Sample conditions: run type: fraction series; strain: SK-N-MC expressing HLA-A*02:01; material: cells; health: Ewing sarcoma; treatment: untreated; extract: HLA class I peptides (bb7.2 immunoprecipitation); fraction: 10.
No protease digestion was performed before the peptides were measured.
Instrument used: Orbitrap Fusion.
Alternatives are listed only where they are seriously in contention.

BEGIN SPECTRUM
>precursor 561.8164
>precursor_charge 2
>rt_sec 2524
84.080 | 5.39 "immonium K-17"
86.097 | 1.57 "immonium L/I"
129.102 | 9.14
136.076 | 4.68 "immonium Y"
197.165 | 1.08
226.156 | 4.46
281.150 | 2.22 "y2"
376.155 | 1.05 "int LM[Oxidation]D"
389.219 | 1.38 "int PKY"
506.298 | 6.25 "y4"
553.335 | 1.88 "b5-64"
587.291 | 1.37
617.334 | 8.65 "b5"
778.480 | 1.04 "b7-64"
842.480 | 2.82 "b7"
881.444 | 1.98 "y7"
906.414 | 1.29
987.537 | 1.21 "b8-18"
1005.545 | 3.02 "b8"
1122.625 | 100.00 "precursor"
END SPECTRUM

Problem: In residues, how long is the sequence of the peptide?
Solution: It contains 9 residues.

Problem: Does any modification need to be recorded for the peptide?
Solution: Yes, the peptide is modified: oxidation on M4.

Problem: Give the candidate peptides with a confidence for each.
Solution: KILM[Oxidation]DPKYV
Reliability: 0.99